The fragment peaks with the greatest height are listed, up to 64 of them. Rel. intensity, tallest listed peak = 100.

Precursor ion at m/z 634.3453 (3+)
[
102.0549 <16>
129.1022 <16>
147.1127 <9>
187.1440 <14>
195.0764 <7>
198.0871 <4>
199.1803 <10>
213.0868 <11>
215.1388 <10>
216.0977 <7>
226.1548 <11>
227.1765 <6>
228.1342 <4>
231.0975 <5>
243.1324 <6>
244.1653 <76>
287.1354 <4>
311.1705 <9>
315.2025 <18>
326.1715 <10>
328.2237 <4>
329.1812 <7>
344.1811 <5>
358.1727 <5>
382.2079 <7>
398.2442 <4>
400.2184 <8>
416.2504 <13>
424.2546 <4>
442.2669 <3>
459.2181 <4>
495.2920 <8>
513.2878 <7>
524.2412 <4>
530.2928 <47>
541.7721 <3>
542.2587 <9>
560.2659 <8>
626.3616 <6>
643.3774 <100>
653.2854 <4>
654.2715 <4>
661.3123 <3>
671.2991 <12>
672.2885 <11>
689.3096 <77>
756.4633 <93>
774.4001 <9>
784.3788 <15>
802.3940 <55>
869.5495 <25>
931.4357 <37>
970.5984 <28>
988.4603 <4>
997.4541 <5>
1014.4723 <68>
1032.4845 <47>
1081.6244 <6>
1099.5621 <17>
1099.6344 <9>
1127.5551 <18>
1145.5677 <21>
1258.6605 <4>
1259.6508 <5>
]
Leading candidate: KNDTTEIETLLLNTAPK
Reliability: confident
Molecular formula: C82H141N21O30
Error: -0.7 ppm
Share of listed intensity explained: 92%
Precursor neutral mass: 1900.014 Da
Residues the ladder does not order: K1-D3
Peak assignments:
* 643.3774 = y6
* 756.4633 = y7
* 689.3096 = b6
* 244.1653 = y2
* 1014.4723 = b9-H2O
* 802.3940 = b7
* 1032.4845 = b9
* 530.2928 = y5
* 931.4357 = b8
* 970.5984 = y9
* 869.5495 = y8
* 1145.5677 = b10
* 1127.5551 = b10-H2O
* 315.2025 = y3
* 129.1022 = y1-H2O
* 102.0549 = immonium E
* 784.3788 = b7-H2O
* 187.1440 = TL-CO internal
* 416.2504 = y4
* 671.2991 = b6-H2O
* 213.0868 = TE-H2O internal
* 672.2885 = b6-NH3
* 226.1548 = y2-H2O
* 199.1803 = LL-CO internal
* 215.1388 = TL internal
* 326.1715 = TEI-H2O internal
* 147.1127 = y1
* 542.2587 = b5-H2O
* 774.4001 = a7
* 311.1705 = LNT-H2O internal
* 1099.6344 = y10
* 560.2659 = b5
* 400.2184 = LNTA internal
* 216.0977 = NT internal
* 329.1812 = LNT internal
* 1081.6244 = y10-H2O
* 243.1324 = EI internal
* 227.1765 = LL internal
* 231.0975 = TE internal
* 358.1727 = b3
* 344.1811 = TEI internal
* 198.0871 = NT-H2O internal
* 459.2181 = b4
* 228.1342 = LN internal
* 1258.6605 = b11
* 287.1354 = NTA internal
* 328.2237 = TLL internal
* 398.2442 = y4-H2O
* 442.2669 = LLNT internal
* 661.3123 = a6

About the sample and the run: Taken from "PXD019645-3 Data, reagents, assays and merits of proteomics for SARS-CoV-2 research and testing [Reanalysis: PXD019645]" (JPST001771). The study provides deep proteomes of cell line models used in SARS-CoV-2 research (Calu-3, Caco-2, ACE2-transfected A549, Vero E6) and follows proteome changes upon SARS-CoV-2 infection of Vero E6 cells. It also builds spectral libraries for DIA and PRM assays of viral proteins. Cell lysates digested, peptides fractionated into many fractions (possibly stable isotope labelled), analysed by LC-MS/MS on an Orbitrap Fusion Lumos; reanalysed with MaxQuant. Enzyme used for proteolysis: trypsin. Instrument for these spectra: Orbitrap Fusion Lumos.